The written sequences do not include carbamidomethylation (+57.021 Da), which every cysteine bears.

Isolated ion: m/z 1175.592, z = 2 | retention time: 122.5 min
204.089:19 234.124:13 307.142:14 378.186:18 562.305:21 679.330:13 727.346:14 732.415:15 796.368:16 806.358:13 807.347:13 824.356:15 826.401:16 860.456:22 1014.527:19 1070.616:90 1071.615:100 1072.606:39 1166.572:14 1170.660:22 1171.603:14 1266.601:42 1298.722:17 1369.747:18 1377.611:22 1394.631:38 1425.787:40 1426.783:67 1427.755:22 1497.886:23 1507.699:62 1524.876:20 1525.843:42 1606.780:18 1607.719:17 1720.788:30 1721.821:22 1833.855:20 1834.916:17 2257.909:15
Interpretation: SSNEVLNVIQGNTTVDELMMR
Match probability: 90%
Mods: none | Elemental formula: C96H164N28O36S2 | Explained intensity: 21% | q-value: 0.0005 | Source protein: FAS-associated factor 1 (FAF1, Q9UNN5) | Location: 459-479 | Protein's organism: Homo sapiens | Observed mass: 2349.169 Da | Order not fixed by the main ion series: S1-N7, G11-D16, E17-R21
Peak assignments: 679.330: y5, 1266.601: y11, 1394.631: y12, 1507.699: y13, 1606.780: y14, 1377.611: y12-NH3, 826.401: b8-NH3, 1166.572: precursor-H2O^2

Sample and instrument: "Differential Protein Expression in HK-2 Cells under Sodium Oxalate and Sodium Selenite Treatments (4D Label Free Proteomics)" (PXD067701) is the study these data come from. The origin of the sample is Homo sapiens. Protein cleavage by trypsin. Measured on Q Exactive (HCD).